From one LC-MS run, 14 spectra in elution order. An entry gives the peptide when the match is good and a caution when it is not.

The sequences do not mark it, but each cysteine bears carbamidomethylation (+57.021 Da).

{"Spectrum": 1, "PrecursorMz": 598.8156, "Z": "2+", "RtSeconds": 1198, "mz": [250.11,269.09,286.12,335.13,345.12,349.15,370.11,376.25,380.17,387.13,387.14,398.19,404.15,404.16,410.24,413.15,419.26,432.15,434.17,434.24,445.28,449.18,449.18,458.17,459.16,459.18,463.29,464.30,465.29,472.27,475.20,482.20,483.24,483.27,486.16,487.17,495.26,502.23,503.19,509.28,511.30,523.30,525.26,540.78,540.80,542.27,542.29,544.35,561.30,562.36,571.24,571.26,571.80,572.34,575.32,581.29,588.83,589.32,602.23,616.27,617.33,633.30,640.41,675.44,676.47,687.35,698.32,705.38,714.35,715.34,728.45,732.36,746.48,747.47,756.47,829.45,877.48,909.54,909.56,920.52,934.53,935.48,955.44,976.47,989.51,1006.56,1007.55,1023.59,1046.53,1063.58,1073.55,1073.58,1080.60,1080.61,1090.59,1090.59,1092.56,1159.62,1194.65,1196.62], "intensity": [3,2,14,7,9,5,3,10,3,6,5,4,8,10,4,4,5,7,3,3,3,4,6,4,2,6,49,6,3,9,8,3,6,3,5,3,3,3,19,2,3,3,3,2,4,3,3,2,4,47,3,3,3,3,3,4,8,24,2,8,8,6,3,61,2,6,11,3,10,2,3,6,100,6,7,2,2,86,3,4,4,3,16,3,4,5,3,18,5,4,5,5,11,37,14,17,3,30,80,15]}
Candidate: N(+0.98)GNYALVSTKK picked at isotope +1
Match confidence: probable
Explained intensity: 47%
Protein match: Uncharacterized protein (D1632_12990, A0A3M7L968)
Location: 104-114
Peak assignments: {"269.09": "b3-H2O", "335.13": "internal GNY", "349.15": "internal NYA", "376.25": "y3", "432.15": "b4-H2O", "445.28": "y4-H2O", "463.29": "y4", "503.19": "b5-H2O", "525.26": "b10²⁺", "540.80": "y10²⁺", "544.35": "y5-H2O", "562.36": "y5", "589.32": "precursor-H2O²⁺", "616.27": "b6-H2O", "675.44": "y6", "715.34": "b7-H2O", "746.48": "y7", "909.54": "y8", "1006.56": "y9-NH3", "1023.59": "y9", "1063.58": "y10-NH3", "1080.60": "y10"}

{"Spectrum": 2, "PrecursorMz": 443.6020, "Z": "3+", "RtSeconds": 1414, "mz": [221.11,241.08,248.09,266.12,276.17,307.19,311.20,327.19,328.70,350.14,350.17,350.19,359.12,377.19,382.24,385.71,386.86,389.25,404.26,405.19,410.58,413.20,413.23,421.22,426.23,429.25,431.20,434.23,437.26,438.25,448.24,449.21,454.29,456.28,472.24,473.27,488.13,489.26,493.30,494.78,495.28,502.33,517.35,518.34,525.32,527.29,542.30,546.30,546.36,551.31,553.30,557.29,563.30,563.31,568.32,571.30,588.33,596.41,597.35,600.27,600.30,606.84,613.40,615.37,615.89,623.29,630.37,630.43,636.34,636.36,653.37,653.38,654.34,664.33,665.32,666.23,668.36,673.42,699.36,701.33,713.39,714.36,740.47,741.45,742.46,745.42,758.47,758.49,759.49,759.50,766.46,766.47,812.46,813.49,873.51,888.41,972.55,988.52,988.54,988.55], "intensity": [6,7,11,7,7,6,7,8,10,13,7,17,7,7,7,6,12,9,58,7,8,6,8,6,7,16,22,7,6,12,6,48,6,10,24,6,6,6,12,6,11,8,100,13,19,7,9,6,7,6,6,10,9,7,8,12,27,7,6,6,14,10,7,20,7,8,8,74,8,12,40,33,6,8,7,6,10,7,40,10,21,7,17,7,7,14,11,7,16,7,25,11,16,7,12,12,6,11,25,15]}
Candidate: VKIDN(+0.98)QIITRK
Match confidence: probable
Mass error: +1.4 ppm
Explained intensity: 38%
Peak assignments: {"350.19": "b6²⁺", "359.12": "internal DN(+0.98)Q", "404.26": "y3", "410.58": "y10³⁺", "437.26": "y7²⁺", "456.28": "b4", "472.24": "internal KIDN(+0.98)", "494.78": "y8²⁺", "517.35": "y4", "542.30": "y9-H2O²⁺", "551.31": "y9²⁺", "553.30": "b5-H2O", "571.30": "b5", "606.84": "y10-NH3²⁺", "613.40": "y5-NH3", "615.37": "y10²⁺", "630.43": "y5", "699.36": "b6", "740.47": "y6-H2O", "741.45": "y6-NH3", "758.49": "y6", "812.46": "b7", "873.51": "y7", "988.54": "y8"}

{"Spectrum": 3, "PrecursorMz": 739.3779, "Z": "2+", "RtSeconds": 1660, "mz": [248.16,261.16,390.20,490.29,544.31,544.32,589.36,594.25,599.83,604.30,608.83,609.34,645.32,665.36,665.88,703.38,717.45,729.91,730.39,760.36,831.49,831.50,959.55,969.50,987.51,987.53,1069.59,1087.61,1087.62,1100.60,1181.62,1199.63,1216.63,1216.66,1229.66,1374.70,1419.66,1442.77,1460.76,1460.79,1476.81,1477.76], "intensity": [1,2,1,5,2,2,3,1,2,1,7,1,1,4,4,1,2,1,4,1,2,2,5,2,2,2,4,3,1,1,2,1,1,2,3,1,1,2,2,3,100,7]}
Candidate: FLEQQNQVLQ(+0.98)TK picked at isotope +1
Match confidence: possible
Also possible: FLEQQNQ(+0.98)VLQ(+0.98)TK, unlikely
A deamidated peptide is hard to tell from a heavier isotope of the unmodified one.
Peak assignments (best match): {"248.16": "y2", "261.16": "b2", "390.20": "b3", "490.29": "y4", "589.36": "y5", "665.36": "y11²⁺", "730.39": "precursor-NH3²⁺", "760.36": "b6", "969.50": "b8-H2O", "987.51": "b8", "1069.59": "y9-H2O", "1100.60": "b9", "1216.63": "y10"}

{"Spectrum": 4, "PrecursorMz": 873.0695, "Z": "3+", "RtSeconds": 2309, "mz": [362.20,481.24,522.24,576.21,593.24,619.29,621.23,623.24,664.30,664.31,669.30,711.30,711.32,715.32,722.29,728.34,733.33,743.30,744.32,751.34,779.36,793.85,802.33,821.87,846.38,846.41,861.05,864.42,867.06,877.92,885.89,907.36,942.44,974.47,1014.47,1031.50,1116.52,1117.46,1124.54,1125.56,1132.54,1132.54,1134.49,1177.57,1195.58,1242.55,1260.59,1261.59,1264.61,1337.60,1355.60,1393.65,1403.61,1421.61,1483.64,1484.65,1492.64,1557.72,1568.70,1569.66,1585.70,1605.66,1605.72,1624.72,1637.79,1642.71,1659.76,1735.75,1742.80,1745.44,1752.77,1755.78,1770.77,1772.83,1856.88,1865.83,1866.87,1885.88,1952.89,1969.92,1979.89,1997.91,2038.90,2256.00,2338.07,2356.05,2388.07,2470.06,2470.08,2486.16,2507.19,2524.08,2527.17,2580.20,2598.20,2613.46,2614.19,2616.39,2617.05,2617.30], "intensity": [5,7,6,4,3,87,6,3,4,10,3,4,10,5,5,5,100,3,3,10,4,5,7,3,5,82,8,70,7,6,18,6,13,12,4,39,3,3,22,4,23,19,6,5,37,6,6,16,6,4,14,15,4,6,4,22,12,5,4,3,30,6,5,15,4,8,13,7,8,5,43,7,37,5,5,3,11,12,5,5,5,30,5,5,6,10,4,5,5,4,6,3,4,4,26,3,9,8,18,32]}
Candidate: SLYHYSIPYACQ(+0.98)TGQINPCTNK picked at isotope +1
Match confidence: probable
Explained intensity: 70%
Protein match: Uncharacterized protein (D1632_17050, A0A3M7L5L1)
Location: 275-296
Peak assignments: {"362.20": "y3", "481.24": "b8²⁺", "522.24": "y4", "619.29": "y5", "621.23": "internal PYACQ(+0.98)", "664.31": "b5", "669.30": "b11-H2O²⁺", "711.32": "y12²⁺", "715.32": "y6-H2O", "722.29": "internal PYACQ(+0.98)T", "733.33": "y6", "751.34": "b6", "821.87": "b14²⁺", "846.41": "y7", "864.42": "b7", "867.06": "precursor-NH3³⁺", "885.89": "b15²⁺", "942.44": "b16²⁺", "974.47": "y8", "1014.47": "y9-NH3", "1031.50": "y9", "1124.54": "b9", "1132.54": "y10", "1177.57": "b10-H2O", "1195.58": "b10", "1261.59": "y11", "1337.60": "b11-H2O", "1355.60": "b11", "1403.61": "y12-H2O", "1421.61": "y12", "1484.65": "b12", "1492.64": "y13", "1585.70": "b13", "1624.72": "b14-H2O", "1642.71": "b14", "1735.75": "y15-NH3", "1752.77": "y15", "1770.77": "b15", "1866.87": "b16-NH3", "1952.89": "y17", "1969.92": "a17", "1979.89": "b17-H2O", "1997.91": "b17", "2356.05": "b20", "2470.08": "b21"}

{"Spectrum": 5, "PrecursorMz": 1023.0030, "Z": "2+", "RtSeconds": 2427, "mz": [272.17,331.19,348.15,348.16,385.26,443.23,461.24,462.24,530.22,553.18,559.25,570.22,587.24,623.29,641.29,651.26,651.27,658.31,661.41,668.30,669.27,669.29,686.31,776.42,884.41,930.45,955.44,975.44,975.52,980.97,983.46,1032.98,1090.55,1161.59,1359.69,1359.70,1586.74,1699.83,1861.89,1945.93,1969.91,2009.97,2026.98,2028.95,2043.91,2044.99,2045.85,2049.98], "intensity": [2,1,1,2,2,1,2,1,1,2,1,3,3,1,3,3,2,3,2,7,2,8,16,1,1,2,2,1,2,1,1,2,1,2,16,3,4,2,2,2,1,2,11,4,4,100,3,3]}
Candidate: VSNNN(+0.98)GVPTADAGADYIIPR
Match confidence: possible
Also possible: VSN(+0.98)NNGVPTADAGADYIIPR, unlikely; VSNN(+0.98)NGVPTADAGADYIIPR, unlikely
Too few site-determining ions to place the modification firmly.
Peak assignments (best match): {"272.17": "y2", "385.26": "y3", "530.22": "b5", "570.22": "b6-NH3", "587.24": "b6", "658.31": "a7", "661.41": "y5", "668.30": "b7-H2O", "669.29": "b7-NH3", "686.31": "b7", "776.42": "y6", "884.41": "b9", "955.44": "b10", "975.52": "y9", "1090.55": "y10", "1161.59": "y11", "1359.69": "y13", "1945.93": "y19", "2044.99": "precursor"}

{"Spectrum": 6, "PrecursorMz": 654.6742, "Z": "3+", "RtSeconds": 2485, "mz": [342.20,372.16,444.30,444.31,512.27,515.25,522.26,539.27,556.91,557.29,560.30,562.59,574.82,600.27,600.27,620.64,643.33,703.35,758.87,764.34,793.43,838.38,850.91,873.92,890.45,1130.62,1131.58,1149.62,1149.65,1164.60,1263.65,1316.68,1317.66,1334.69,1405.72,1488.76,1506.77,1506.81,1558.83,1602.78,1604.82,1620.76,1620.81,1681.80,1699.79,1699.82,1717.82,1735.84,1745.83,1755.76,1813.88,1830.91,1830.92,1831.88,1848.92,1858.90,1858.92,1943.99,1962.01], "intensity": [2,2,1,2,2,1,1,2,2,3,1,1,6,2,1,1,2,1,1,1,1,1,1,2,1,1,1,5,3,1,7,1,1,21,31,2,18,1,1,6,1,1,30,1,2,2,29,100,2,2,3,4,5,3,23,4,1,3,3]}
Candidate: LLDNTAADQLNFSN(+0.98)LRR
Match confidence: probable
Mass error: +2.1 ppm
Explained intensity: 79%
Protein match: T9SS C-terminal target domain-containing protein (D1632_04700, A0A3M7LCL1)
Location: 368-384
Peak assignments: {"342.20": "b3", "444.30": "y3", "557.29": "b5", "574.82": "y9²⁺", "793.43": "y6", "890.45": "y7-NH3", "1131.58": "y9-NH3", "1263.65": "y10", "1316.68": "y11-H2O", "1317.66": "y11-NH3", "1334.69": "y11", "1405.72": "y12", "1488.76": "y13-H2O", "1506.77": "y13", "1620.81": "y14", "1717.82": "y15-H2O", "1735.84": "y15", "1830.91": "y16-H2O", "1848.92": "y16", "1962.01": "precursor"}

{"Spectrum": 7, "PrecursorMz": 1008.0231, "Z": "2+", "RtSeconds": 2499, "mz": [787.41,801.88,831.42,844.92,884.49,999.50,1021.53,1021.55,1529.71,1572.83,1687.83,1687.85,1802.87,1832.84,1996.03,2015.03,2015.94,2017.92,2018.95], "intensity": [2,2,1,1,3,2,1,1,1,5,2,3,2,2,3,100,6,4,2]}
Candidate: VIDN(+0.98)GFAIYHGPINQ(+0.98)NLK
Match confidence: possible
Also possible: VIDN(+0.98)GFAIYHGPIN(+0.98)QNLK, unlikely; VIDN(+0.98)GFAIYHGPINQN(+0.98)LK, unlikely
Too few site-determining ions to place the modification firmly.
Protein match: 1-phosphatidylinositol phosphodiesterase (D1632_04085, A0A3M7LGE2)
Location: 110-127
Peak assignments (best match): {"831.42": "b8", "884.49": "y8", "999.50": "precursor-NH3²⁺", "1021.55": "y9", "1572.83": "y14", "1687.85": "y15", "1802.87": "y16", "2015.03": "precursor"}

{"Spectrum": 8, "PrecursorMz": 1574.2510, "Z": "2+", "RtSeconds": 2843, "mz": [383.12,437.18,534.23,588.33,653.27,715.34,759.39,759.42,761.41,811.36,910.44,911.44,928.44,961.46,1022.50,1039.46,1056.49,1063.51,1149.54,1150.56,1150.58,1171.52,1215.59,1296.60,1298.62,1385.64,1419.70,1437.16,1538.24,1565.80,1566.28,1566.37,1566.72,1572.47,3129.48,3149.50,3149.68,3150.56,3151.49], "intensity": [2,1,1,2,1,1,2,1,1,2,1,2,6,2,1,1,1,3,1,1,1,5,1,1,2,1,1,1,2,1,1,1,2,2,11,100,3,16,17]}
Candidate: YTISSYNVGADPAN(+0.98)GVQIFSTSDGNNVEVK
Match confidence: possible
Also possible: YTISSYNVGADPANGVQ(+0.98)IFSTSDGNNVEVK, unlikely; YTISSYNVGADPANGVQIFSTSDGNNVEVK picked at isotope +1, unlikely
Peak assignments (best match): {"588.33": "y5", "715.34": "b6", "759.39": "y7", "811.36": "b7-H2O", "910.44": "b8-H2O", "928.44": "b8", "961.46": "y9", "1039.46": "b10-NH3", "1056.49": "b10", "1149.54": "y11", "1171.52": "b11", "1296.60": "y12", "1298.62": "y25²⁺", "1385.64": "y27²⁺"}

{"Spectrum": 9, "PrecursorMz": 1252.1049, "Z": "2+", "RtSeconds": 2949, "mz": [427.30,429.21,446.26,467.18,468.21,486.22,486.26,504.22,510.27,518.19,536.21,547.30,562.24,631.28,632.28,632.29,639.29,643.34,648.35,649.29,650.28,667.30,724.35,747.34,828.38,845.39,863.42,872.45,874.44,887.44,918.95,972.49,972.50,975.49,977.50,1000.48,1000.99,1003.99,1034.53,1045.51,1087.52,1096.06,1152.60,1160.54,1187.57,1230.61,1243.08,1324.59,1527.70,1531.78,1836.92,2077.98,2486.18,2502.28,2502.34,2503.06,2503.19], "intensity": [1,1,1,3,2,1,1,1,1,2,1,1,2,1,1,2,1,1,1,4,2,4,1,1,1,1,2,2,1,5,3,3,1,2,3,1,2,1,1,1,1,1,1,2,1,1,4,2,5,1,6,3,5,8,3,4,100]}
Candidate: ESISSYPVLGFYDASPENTQ(+0.98)VAK
Match confidence: likely
Peak assignments: {"446.26": "y4", "486.22": "b5-H2O", "504.22": "b5", "639.29": "a6", "643.34": "y6-H2O", "649.29": "b6-H2O", "667.30": "b6", "845.39": "b8-H2O", "863.42": "b8", "887.44": "y8", "918.95": "y17²⁺", "1000.48": "y18²⁺", "1045.51": "y10", "1087.52": "y20²⁺", "1160.54": "y11", "1187.57": "y22²⁺", "1243.08": "precursor-H2O²⁺", "1527.70": "y14", "1836.92": "y17", "2503.19": "precursor"}

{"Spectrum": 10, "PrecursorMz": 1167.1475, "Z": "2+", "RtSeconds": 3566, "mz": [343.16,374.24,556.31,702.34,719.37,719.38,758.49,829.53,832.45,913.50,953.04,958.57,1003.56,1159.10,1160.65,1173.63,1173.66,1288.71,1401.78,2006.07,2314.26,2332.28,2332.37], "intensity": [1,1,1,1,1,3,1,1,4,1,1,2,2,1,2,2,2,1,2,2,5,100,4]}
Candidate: NLVTGAYLVNITDEAGKVVLN(+0.98)K picked at isotope +1
Match confidence: probable
Explained intensity: 84%
Protein match: T9SS C-terminal target domain-containing protein (D1632_00030, A0A3M7LGI3)
Location: 361-382
Peak assignments: {"556.31": "b6", "702.34": "b7-NH3", "719.37": "b7", "758.49": "y7", "829.53": "y8", "832.45": "b8", "913.50": "b9-H2O", "953.04": "y18²⁺", "958.57": "y9", "1003.56": "y19²⁺", "1401.78": "y13", "2006.07": "y19", "2332.28": "precursor"}

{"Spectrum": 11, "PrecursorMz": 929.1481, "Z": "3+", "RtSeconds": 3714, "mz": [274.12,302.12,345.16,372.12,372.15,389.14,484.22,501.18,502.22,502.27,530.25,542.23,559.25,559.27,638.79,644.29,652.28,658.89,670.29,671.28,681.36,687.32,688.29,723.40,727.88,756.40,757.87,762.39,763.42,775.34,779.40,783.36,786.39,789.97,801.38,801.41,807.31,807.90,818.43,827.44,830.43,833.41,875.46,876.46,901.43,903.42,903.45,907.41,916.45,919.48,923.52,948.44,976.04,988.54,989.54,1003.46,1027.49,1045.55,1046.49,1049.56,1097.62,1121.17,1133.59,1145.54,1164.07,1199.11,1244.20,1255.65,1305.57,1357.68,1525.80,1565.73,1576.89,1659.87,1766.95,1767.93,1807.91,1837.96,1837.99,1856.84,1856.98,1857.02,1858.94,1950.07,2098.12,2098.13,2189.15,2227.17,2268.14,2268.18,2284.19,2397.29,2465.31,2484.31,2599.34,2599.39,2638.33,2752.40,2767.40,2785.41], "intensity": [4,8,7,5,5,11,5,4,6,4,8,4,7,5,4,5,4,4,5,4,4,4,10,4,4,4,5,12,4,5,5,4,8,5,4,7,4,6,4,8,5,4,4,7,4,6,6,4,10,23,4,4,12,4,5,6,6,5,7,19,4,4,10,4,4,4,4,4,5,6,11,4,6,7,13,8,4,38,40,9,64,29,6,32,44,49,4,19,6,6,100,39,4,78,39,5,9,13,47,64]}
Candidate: WDSLGEFLALQASLEHLAQ(+0.98)TQGNKK
Match confidence: possible
Also possible: WDSLGEFLALQASLEHLAQTQ(+0.98)GNKK, unlikely; WDSLGEFLALQASLEHLAQTQGN(+0.98)KK, unlikely
Too few site-determining ions to place the modification firmly.
Peak assignments (best match): {"274.12": "a2", "302.12": "b2", "389.14": "b3", "484.22": "b4-H2O", "559.25": "b5", "670.29": "b6-H2O", "688.29": "b6", "727.88": "y13²⁺", "818.43": "y15-H2O²⁺", "827.44": "y15²⁺", "875.46": "y8", "919.48": "y17²⁺", "948.44": "b8", "976.04": "y18²⁺", "988.54": "y9", "989.54": "y9 iso1", "1049.56": "y19²⁺", "1133.59": "y21-H2O²⁺", "1525.80": "y14", "1766.95": "y16", "1837.99": "y17", "2098.13": "y19", "2227.17": "y20", "2284.19": "y21", "2397.29": "y22", "2484.31": "y23", "2599.34": "y24", "2785.41": "precursor"}

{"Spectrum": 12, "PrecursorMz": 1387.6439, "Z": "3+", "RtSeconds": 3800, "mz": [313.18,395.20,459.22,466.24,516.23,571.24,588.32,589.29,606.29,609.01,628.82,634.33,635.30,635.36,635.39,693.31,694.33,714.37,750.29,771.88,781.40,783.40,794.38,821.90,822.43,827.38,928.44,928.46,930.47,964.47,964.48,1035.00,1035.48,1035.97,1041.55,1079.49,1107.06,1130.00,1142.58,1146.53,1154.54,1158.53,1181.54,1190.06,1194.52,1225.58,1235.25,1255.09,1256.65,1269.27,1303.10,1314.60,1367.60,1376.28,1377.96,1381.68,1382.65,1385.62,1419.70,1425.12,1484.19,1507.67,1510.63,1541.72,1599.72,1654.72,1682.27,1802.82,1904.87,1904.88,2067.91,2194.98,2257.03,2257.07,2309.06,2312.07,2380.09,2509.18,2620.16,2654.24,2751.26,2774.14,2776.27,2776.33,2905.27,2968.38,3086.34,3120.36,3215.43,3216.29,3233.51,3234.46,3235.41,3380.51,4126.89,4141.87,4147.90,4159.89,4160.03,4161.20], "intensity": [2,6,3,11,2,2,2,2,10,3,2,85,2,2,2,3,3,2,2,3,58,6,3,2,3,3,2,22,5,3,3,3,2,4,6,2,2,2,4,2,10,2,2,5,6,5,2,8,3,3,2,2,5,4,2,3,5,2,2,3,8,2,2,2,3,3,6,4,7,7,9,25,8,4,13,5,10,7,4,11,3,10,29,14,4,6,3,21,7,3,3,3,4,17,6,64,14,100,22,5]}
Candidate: SNVGTFSTGLDDPTN(+0.98)FGAALQYTCTNNGNTLFFPAAGYR
Match confidence: probable
Mass error: +5.8 ppm
Explained intensity: 44%
Protein match: Fibrobacter succinogenes major paralogous domain-containing protein (D1632_03365, A0A3M7LE72)
Location: 357-395
Peak assignments: {"395.20": "y3", "459.22": "b5", "466.24": "y4", "606.29": "b6", "628.82": "y11²⁺", "634.33": "y6", "693.31": "b7", "714.37": "y13²⁺", "781.40": "y7", "794.38": "b8", "821.90": "y15²⁺", "928.46": "y8", "964.47": "b10", "1041.55": "y9", "1079.49": "b11", "1142.58": "y10", "1154.54": "y20²⁺", "1181.54": "y21-NH3²⁺", "1190.06": "y21²⁺", "1194.52": "b12", "1225.58": "y22²⁺", "1256.65": "y11", "1484.19": "y27²⁺", "1507.67": "b15", "1541.72": "y28²⁺", "1654.72": "b16", "1802.82": "y16", "2194.98": "y19", "2620.16": "b25", "2654.24": "y24", "2751.26": "y25-H2O", "2905.27": "b28", "3120.36": "b30", "3215.43": "b31-H2O", "3380.51": "b32"}

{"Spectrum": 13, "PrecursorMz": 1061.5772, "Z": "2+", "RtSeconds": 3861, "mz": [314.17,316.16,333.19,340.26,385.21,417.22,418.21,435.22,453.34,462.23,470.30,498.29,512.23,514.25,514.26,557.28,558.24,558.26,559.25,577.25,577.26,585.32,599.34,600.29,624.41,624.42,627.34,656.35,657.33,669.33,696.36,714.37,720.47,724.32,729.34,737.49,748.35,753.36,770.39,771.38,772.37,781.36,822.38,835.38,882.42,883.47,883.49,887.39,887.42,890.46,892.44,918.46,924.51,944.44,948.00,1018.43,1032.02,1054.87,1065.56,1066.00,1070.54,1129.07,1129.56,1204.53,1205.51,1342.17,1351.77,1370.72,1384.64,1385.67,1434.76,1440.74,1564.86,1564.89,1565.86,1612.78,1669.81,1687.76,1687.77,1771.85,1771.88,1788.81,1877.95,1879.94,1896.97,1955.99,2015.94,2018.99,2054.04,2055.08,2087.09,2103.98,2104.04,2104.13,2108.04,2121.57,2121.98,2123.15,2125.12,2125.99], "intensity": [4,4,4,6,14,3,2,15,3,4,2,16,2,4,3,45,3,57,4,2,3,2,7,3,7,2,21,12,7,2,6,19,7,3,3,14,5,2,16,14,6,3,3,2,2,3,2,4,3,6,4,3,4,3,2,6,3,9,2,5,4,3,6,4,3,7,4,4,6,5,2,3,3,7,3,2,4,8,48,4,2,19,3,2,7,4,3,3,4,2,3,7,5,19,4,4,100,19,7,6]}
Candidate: IIILGNLGGSNWINVPNN(+0.98)GR
Match confidence: possible
Also possible: IIILGNLGGSNWIN(+0.98)VPNNGR, unlikely; IIILGNLGGSNWINVPN(+0.98)NGR, unlikely
Too few site-determining ions to place the modification firmly.
Peak assignments (best match): {"340.26": "b3", "453.34": "b4", "558.26": "y5", "624.41": "b6", "657.33": "y6", "720.47": "b7-NH3", "737.49": "b7", "771.38": "y7", "1070.54": "y9", "1351.77": "b13", "1564.89": "b15", "1612.78": "y15", "1669.81": "y16", "1877.95": "y18-H2O"}

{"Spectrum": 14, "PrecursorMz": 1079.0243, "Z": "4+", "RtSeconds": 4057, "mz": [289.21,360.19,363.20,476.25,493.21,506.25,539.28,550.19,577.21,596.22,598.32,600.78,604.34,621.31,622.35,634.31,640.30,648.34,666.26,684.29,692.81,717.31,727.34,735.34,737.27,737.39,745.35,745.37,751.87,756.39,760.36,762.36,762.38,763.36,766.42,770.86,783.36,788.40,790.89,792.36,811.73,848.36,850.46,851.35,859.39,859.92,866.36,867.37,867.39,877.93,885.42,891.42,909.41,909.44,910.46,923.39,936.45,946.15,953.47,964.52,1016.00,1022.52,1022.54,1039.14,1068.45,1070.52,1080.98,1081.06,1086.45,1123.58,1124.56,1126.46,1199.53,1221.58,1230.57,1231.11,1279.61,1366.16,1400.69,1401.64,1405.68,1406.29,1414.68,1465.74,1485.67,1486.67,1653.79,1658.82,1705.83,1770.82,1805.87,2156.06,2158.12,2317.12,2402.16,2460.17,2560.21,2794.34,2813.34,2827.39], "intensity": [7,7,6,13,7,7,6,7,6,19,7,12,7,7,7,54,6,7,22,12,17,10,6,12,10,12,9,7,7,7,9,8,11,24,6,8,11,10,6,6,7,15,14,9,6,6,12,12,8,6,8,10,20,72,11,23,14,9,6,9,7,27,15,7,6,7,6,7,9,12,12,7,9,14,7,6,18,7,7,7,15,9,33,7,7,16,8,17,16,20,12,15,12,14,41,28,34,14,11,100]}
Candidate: MDFSNASLGYLNATPAVTGPVDLNFTN(+0.98)TNYTIFQGTNNTK
Match confidence: unlikely
Also possible: MDFSNASLGYLNATPAVTGPVDLN(+0.98)FTNTNYTIFQGTNNTK, unlikely; MDFSNASLGYLNATPAVTGPVDLNFTNTNYTIFQGTNNTK picked at isotope +1, unlikely; MDFSNASLGYLNATPAVTGPVDLNFTNTN(+0.98)YTIFQGTNNTK, unlikely
Peak assignments (best match): {"476.25": "y4", "539.28": "internal PVDLN", "577.21": "b5-H2O", "634.31": "y6", "666.26": "b6", "745.35": "y7-NH3", "762.38": "y7", "848.36": "b8-H2O", "859.39": "y15²⁺", "866.36": "b8", "867.37": "b8 iso1", "891.42": "y8-H2O", "909.44": "y8", "923.39": "b9", "1022.52": "y9", "1068.45": "b10-H2O", "1086.45": "b10", "1123.58": "y10", "1199.53": "b11", "1221.58": "y22-H2O²⁺", "1230.57": "y22²⁺", "1366.16": "y25²⁺", "1400.69": "y12", "1405.68": "y26-H2O²⁺", "1414.68": "y26²⁺", "1485.67": "b14", "1653.79": "b16", "2317.12": "b23-H2O", "2460.17": "y22", "2794.34": "b27-H2O"}

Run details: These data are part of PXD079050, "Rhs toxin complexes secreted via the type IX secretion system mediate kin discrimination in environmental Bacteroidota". Sample origin: Chryseobacterium nematophagum. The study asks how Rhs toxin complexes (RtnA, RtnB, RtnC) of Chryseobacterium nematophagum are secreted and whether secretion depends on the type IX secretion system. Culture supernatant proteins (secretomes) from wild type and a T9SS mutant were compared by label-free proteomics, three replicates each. Experimental condition: material: culture supernatant (secreted proteins); genotype: wild type; time: overnight culture; extract: TCA precipitation. The proteins were cleaved with trypsin. These spectra were measured on timsTOF HT.